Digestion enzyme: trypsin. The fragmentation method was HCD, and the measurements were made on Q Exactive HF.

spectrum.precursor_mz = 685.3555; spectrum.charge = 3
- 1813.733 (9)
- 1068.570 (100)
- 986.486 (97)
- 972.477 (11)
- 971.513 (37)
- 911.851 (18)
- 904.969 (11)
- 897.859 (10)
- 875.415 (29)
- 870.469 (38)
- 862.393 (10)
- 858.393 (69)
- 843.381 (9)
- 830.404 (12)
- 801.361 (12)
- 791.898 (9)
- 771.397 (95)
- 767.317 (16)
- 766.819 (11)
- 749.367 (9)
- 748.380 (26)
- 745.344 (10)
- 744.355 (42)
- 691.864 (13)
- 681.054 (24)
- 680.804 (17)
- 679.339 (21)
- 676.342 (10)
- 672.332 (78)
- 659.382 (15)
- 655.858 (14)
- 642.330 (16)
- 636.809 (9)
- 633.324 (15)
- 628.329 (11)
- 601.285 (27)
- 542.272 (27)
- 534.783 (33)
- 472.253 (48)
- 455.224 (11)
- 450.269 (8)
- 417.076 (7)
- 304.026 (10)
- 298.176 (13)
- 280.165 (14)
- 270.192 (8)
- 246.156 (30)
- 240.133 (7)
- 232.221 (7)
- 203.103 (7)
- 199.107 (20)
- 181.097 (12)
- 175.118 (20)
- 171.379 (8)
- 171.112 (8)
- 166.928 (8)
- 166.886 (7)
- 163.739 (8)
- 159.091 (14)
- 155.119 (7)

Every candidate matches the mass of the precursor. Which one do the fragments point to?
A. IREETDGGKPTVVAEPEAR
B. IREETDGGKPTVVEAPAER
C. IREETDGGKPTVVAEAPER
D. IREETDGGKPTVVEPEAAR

Answer: A
Ion matches (b and y): 21 for A, 18 for B, 19 for C and 18 for D.

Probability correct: 99%
Interpreted peaks: y1 +R at 175.118, y2 +A at 246.156, y4 +PE at 472.253, y5 +E at 601.285, y6 +A at 672.332, y7 +V at 771.397, y8 +V at 870.469, y9 +T at 971.513, y10 +P at 1068.570, y10^2 at 534.783, y13^2 +GGK at 655.858, b2 +IR at 270.192, b6 at 744.355, b7 +G at 801.361, b8 +G at 858.393, b9 +K at 986.486, b10^2 +P at 542.272, b12^2 +TV at 642.330, b13^2 +V at 691.864, b15^2 +AE at 791.898, b17^2 +PE at 904.969, y4-17 at 455.224, b12-18^2 at 633.324, a8 at 830.404, prec-18^3 at 679.339, int VA at 171.112, int PT-18 at 181.097, int PT at 199.107, int PTV-18 at 280.165, int PTV at 298.176